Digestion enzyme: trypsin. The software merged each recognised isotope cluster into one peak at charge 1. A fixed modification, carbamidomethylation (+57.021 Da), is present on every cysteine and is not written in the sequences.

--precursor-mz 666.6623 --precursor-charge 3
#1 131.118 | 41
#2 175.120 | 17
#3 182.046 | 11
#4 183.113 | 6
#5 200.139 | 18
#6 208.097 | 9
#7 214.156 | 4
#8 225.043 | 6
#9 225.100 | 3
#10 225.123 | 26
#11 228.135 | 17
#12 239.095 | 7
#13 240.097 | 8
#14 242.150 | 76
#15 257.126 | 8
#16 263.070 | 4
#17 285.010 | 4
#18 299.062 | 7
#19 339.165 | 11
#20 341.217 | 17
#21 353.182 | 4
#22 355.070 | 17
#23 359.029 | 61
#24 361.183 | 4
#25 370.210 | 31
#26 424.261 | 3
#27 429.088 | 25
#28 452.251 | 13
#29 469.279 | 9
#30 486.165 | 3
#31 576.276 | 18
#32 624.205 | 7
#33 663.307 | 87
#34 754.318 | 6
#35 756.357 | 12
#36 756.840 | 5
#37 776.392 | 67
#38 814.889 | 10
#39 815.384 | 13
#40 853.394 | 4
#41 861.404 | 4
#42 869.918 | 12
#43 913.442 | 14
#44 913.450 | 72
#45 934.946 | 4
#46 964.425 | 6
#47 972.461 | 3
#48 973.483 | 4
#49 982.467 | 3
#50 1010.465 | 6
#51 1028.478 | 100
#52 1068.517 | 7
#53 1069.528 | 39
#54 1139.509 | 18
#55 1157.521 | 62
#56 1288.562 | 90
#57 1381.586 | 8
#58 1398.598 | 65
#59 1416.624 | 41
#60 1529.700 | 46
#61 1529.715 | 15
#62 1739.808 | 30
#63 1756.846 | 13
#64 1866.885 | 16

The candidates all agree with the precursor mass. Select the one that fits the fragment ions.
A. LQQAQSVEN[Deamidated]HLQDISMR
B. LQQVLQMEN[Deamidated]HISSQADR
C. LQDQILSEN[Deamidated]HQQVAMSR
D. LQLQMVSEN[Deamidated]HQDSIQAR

Answer: B

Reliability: 0.99
Ions assigned: 175.120 y1, 361.183 y3, 576.276 y5, 663.307 y6, 776.392 y7, 913.450 y8, 1028.478 y9, 1157.521 y10, 1288.562 y11, 1416.624 y12, 1529.700 y13, 814.889 y14++, 1756.846 y15, 242.150 b2, 370.210 b3, 469.279 b4, 1010.465 y9-H2O, 1139.509 y10-H2O, 1398.598 y12-H2O, 756.357 y13-H2O++, 756.840 y13-NH3++, 1739.808 y15-NH3, 869.918 y15-H2O++, 1866.885 y16-H2O, 225.123 b2-NH3, 353.182 b3-NH3, 452.251 b4-NH3, 214.156 a2, 200.139 internal-QV-CO, 228.135 internal-QV, 257.126 internal-QQ, 341.217 internal-QVL, 815.384 y14++ 13C